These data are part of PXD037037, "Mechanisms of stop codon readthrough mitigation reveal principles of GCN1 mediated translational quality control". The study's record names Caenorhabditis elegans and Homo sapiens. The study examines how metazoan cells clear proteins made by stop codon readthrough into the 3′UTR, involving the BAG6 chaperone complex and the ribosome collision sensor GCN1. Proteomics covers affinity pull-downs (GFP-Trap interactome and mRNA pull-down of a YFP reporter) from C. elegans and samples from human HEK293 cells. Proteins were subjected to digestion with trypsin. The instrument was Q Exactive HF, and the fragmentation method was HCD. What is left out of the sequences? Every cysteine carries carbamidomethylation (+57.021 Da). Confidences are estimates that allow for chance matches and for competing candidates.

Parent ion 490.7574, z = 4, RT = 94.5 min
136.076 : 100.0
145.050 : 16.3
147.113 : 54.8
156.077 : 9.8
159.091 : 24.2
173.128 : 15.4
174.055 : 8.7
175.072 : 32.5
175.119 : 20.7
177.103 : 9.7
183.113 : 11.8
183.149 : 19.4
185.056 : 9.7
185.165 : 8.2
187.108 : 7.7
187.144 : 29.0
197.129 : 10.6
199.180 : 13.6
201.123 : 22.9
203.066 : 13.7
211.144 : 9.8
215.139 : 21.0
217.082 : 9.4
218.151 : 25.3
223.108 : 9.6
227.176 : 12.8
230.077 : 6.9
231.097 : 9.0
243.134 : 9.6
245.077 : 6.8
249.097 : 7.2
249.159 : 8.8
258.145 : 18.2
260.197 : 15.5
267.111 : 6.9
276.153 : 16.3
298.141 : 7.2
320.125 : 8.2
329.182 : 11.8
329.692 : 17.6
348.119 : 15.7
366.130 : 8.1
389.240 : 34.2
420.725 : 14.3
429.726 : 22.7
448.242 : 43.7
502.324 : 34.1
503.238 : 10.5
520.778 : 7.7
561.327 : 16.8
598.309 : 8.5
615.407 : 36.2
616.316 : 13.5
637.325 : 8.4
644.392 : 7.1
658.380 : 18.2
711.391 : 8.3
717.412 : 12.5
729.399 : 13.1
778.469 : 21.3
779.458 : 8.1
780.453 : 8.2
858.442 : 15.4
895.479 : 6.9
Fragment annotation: y1+ = 147.11, y2-NH3+ = 201.12, y2+ = 218.15, b2-H2O+ = 249.10, b2+ = 267.11, y3-H2O+ = 329.18, y6++ = 329.69, b7-H2O++ = 420.73, b7++ = 429.73, y4+ = 448.24, b4+ = 503.24, b9-H2O++ = 520.78, y5+ = 561.33, b5-H2O+ = 598.31, b5+ = 616.32, y6+ = 658.38, b6-H2O+ = 711.39, b6+ = 729.40, b7+ = 858.44
Possible identities:
1. EHVHLIEVTDEPLTEAK 99%
Chemical formula: C86H138N22O30
Calculated mass: 1958.9949 Da
Error: +2.8 ppm
Explained intensity: 32%
Organism: Caenorhabditis elegans
Residues whose order the peaks leave open: E1-H2, V3-H4, V8-E11, T14-E15
Probably mixed in: DSYLILEK/2 at m/z 490.77, with b2+ = 203.07, b3+ = 366.13, y3+ = 389.24, y4+ = 502.32, y5+ = 615.41, y6+ = 778.47